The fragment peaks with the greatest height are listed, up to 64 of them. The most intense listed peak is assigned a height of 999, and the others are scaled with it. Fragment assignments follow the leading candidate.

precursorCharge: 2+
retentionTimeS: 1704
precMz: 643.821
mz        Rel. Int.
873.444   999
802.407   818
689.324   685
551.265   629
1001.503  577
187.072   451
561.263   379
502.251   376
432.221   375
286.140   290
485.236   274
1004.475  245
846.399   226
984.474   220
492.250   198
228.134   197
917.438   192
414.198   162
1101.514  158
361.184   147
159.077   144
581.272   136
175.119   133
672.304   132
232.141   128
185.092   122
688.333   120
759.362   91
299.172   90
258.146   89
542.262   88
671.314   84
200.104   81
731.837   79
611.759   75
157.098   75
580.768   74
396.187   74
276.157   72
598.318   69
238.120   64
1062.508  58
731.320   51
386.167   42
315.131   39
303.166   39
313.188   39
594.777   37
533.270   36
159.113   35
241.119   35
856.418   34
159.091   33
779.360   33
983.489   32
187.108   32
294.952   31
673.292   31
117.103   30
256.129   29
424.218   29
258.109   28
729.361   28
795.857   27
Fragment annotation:
  175.119 y1
  232.141 y2
  361.184 y3
  432.221 y4
  561.263 y5
  689.324 y6
  802.407 y7
  873.444 y8
  1001.503 y9
  187.072 b2
  286.140 b3
  414.198 b4
  485.236 b5
  598.318 b6
  671.314 y6-H2O
  856.418 y8-NH3
  983.489 y9-H2O
  984.474 y9-NH3
  492.250 y9-H2O++
  396.187 b4-H2O
  159.077 a2
  258.146 a3
  200.104 internal-QA
  228.134 internal-VQ
  258.109 internal-QE
  299.172 internal-AVQ
  313.188 internal-QAL
Proposed peptides:
* DAVQALQEAQ[Deamidated]GR | 99%
Mods: deamidation on Q10; Elemental formula: C52H87N17O21; Monoisotopic mass: 1285.6262 Da; Backbone bonds with an ion: 10 of 11; Protein match: C-type lectin domain family 11 member A (CLEC11A, Q9Y240); Location: 155-166; Organism: Homo sapiens; Order taken from the database: D1-A2

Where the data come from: Material from Homo sapiens was analysed. The digest was prepared with trypsin. Fragmentation was done with HCD.